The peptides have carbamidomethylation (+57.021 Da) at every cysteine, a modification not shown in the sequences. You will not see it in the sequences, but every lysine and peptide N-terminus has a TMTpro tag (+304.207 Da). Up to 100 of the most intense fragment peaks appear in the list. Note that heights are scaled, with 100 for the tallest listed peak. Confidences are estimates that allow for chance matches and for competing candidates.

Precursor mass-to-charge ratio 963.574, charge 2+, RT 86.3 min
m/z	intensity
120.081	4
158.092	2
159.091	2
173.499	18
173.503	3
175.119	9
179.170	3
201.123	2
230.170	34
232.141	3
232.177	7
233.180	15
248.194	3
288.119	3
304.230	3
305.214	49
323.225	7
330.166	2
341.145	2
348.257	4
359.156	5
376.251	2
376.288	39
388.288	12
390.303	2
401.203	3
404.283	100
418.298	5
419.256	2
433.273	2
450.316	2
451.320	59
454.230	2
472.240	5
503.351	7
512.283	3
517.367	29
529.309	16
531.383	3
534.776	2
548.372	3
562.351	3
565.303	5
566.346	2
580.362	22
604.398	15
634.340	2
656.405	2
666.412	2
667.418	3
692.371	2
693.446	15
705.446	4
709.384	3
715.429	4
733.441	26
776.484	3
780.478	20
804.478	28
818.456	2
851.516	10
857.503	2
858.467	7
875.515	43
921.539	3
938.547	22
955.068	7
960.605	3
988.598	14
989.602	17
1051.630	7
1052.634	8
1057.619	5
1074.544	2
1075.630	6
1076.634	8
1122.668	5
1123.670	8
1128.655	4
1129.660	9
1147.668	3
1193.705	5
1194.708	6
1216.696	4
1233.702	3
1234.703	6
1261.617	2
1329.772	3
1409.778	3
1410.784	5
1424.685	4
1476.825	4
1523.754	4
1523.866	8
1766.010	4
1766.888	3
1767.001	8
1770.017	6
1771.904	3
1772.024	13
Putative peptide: VLSEAAISASLEK (prob. 99%)
Modified residues: only the fixed ones; Calculated mass: 1925.1330 Da; Intensity explained: 65%; Bond coverage: 12 of 12; Protein: Fatty acid CoA ligase Acsl3 (Acsl3, Q63151); Organism: Rattus norvegicus; Precursor neutral mass: 1925.133 Da; Residues the ladder does not order: none
Assignments: 451.320 = y1; 580.362 = y2; 693.446 = y3; 780.478 = y4; 851.516 = y5; 938.547 = y6; 1051.630 = y7; 1122.668 = y8; 1193.705 = y9; 1409.778 = y11; 404.283 = b1; 517.367 = b2; 604.398 = b3; 733.441 = b4; 804.478 = b5; 875.515 = b6; 988.598 = b7; 1075.630 = b8; 1233.702 = b10; 562.351 = y2-H2O; 715.429 = b4-H2O; 857.503 = b6-H2O; 1057.619 = b8-H2O; 1128.655 = b9-H2O; 376.288 = a1; 705.446 = a4; 776.484 = a5; 960.605 = a7; 955.068 = precursor-NH3++; 201.123 = internal-LS; 288.119 = internal-SEA; 330.166 = internal-LSE; 359.156 = internal-SEAA; 401.203 = internal-LSEA; 305.214 = intact tag; 989.602 = b7 iso1; 1052.634 = y7 iso1; 1076.634 = b8 iso1; 1194.708 = y9 iso1

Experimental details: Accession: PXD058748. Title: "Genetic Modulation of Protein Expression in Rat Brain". Sample from Rattus norvegicus. Recorded for this sample: material: whole brain. The protein sample was treated with trypsin for digestion. Which instrument and fragmentation? Orbitrap Fusion and HCD.